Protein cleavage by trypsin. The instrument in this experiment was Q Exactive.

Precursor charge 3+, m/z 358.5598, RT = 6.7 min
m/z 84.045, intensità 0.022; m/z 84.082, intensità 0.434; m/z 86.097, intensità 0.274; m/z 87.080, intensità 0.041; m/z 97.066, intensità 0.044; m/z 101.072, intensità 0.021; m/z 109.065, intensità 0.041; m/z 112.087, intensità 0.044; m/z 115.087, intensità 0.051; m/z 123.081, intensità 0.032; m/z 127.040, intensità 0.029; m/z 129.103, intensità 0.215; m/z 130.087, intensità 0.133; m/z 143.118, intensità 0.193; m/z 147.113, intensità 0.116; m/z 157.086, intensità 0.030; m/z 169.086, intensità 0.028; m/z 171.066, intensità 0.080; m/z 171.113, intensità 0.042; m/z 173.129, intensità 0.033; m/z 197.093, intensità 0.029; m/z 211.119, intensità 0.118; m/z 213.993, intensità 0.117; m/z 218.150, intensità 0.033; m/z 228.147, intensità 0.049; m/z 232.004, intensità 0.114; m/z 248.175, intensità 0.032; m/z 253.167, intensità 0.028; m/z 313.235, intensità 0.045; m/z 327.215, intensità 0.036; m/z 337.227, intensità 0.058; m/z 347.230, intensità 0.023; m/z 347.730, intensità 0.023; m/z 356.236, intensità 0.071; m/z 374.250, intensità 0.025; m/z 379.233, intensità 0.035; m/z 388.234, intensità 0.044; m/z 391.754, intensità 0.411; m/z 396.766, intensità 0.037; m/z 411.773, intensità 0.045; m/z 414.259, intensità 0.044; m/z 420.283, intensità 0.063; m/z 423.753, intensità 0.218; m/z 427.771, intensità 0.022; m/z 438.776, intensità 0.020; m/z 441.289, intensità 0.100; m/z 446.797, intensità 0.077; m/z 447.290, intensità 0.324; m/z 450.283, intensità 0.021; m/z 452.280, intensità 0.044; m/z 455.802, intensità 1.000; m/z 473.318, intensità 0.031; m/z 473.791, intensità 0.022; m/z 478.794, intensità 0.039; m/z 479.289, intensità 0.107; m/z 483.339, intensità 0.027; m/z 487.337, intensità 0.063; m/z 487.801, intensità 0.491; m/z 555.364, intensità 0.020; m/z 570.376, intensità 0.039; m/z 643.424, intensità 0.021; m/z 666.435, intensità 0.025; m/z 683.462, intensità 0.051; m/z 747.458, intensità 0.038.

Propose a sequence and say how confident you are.
- VARLM(ox)IRAK - confident

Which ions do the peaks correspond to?
y_1: 147.113
y_2: 218.150
y_3: 374.250
y_4: 487.337
y_6: 747.458
y_7^2+: 452.280
y_8^2+: 487.801
b_2: 171.113
b_3: 327.215
y_1-18: 129.103
y_1-17: 130.087
y_5-64: 570.376
y_6-64: 683.462
y_7-64^2+: 420.283
y_8-64^2+: 455.802
y_8-17^2+: 479.289
a_2: 143.118
parent-64^3+: 337.227
immonium K-17: 84.082
immonium L/I: 86.097
immonium R-17: 112.087

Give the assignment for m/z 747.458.
mz=747.458; ion=y_6; description=the last 6 residues (LMIRAK), charge 1+

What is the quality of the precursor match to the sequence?
Computed m/z 358.5586, giving +3.4 ppm error.